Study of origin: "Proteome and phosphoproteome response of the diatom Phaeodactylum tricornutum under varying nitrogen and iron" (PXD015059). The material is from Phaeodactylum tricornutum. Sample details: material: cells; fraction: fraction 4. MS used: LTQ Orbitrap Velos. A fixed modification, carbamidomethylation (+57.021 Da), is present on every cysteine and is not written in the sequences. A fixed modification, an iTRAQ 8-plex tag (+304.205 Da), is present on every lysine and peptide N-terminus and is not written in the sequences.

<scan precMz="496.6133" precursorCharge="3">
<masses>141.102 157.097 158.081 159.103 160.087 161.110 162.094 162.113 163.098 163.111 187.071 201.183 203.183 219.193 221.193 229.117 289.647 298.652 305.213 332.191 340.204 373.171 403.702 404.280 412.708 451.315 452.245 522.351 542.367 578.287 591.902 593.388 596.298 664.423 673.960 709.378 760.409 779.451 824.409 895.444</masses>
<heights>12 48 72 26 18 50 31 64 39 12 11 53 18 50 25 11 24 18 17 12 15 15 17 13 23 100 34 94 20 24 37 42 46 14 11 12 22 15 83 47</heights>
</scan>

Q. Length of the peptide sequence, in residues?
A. A total of 9 residues.

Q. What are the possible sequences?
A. M(+15.99)GSIDAAAK [0.99]

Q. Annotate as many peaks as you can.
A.
- y1, 451.315
- y2, 522.351
- b5, 824.409
- b6, 895.444
- b3, 596.298
- y3, 593.388
- b1, 452.245
- b3-H2O, 578.287
- b5-CH4SO, 760.409
- intact tag, 305.213
- y5, 779.451
- int GSID, 373.171
- y4, 664.423
- b4, 709.378

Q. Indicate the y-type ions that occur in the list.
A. y1, y2, y3, y4 and y5.

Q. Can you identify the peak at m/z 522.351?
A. Assignment for m/z 522.351: y2, i.e. the last 2 residues (AK), charge 1+.

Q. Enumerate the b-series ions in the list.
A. b1, b3, b4, b5 and b6.

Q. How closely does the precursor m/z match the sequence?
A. The m/z calculates to 496.6164, so the error is -6.3 ppm.